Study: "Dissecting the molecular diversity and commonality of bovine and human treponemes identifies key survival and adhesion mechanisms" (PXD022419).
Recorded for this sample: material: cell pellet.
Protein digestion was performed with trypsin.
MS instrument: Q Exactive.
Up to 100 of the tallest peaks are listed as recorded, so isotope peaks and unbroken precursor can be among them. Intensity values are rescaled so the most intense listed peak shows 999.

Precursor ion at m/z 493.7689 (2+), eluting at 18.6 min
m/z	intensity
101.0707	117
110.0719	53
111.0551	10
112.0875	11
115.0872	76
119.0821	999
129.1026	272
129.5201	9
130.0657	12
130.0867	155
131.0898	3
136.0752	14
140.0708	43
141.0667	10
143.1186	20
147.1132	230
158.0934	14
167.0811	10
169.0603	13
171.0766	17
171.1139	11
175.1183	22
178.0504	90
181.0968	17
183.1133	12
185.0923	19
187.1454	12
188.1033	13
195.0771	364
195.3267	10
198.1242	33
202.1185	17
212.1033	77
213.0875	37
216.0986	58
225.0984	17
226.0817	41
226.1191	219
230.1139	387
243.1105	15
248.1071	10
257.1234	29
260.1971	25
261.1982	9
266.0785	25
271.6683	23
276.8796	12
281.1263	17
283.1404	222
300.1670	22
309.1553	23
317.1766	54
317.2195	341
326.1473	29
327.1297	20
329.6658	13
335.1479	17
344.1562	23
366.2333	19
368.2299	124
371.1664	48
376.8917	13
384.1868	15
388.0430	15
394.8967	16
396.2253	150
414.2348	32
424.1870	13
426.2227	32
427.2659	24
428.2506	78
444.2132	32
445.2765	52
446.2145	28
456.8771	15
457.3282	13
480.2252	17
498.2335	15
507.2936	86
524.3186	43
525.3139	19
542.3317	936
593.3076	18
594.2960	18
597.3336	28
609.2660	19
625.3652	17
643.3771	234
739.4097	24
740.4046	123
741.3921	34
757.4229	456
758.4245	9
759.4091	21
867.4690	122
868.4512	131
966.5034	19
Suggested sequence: TQNTPQGLK (almost certain)
Molecular formula: C41H71N13O15
Calculated monoisotopic mass: 985.5193 Da
Error: +4.0 ppm
Share of listed intensity explained: 62%
Bond coverage: 7 of 8
From protein: Formate--tetrahydrofolate ligase (fhs, A0AA87TF99)
Precursor neutral mass: 985.523 Da
Stretches of unproven order: T1-Q2
Fragment matches: y1 at 147.11, y2 at 260.20, y3 at 317.22, y4 at 445.28, y5 at 542.33, y5++ at 271.67, y6 at 643.38, y7 at 757.42, b2 at 230.11, b3 at 344.16, y1-H2O at 129.10, y1-NH3 at 130.09, y4-H2O at 427.27, y4-NH3 at 428.25, y6-H2O at 625.37, y7-H2O at 739.41, y7-NH3 at 740.40, y8-H2O at 867.47, y8-NH3 at 868.45, b2-H2O at 212.10, b2-NH3 at 213.09, b3-H2O at 326.15, b3-NH3 at 327.13, a2 at 202.12, int(GL-CO) at 143.12, int(GL) at 171.11, int(NT-CO) at 188.10, int(PQ-CO) at 198.12, int(NT) at 216.10, int(PQ) at 226.12, int(QN) at 243.11, int(PQG) at 283.14, int(TPQG) at 384.19, int(PQGL) at 396.23, imm(Q) at 101.07, y1-NH3 isotope at 131.09, y2 isotope at 261.20, y7 isotope at 758.42